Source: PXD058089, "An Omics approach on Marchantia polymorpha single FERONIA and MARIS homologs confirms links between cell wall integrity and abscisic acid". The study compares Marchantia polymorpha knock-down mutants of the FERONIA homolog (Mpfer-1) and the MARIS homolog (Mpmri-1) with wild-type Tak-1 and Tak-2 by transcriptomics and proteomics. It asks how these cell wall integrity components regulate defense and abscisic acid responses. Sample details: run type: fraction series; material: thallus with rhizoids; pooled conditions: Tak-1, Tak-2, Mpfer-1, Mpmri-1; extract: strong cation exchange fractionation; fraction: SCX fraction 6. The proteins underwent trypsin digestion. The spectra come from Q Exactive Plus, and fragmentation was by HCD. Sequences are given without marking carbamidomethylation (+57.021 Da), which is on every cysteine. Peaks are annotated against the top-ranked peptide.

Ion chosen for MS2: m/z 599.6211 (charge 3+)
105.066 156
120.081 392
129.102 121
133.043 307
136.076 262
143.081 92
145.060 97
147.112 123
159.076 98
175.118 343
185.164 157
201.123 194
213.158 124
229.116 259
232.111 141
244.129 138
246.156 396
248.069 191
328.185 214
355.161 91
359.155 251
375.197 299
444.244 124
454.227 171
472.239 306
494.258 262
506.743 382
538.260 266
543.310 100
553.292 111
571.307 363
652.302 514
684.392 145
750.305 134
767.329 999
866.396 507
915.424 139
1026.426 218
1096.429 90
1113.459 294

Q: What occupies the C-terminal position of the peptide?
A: Arginine, written R.

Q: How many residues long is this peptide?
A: Residue count: 16.

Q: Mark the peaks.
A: 133.04 -> imm C(cam), 136.08 -> imm Y, 145.06 -> b2, 175.12 -> y1, 185.16 -> int. LV-CO, 201.12 -> int. LS, 213.16 -> int. LV, 229.12 -> int. DL, 244.13 -> b3, 246.16 -> y2, 248.07 -> int. SC, 328.19 -> int. VDL, 359.16 -> b4, 375.20 -> y3, 444.24 -> a5, 454.23 -> b5-H2O, 472.24 -> b5, 538.26 -> y4, 543.31 -> a6, 553.29 -> b6-H2O, 571.31 -> b6, 652.30 -> y5, 684.39 -> b7, 750.31 -> y6-NH3, 767.33 -> y6, 866.40 -> y7, 1026.43 -> y8, 1096.43 -> y9-NH3, 1113.46 -> y9

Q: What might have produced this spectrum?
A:
1. SGVDLVLSCVDNYEAR (prob. 0.99)

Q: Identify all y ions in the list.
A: y1, y2, y3, y4, y5, y6, y7, y8 and y9.

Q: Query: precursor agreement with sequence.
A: Theoretical m/z 599.6210; mass error +0.2 ppm.

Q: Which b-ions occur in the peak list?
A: b2, b3, b4, b5, b6 and b7.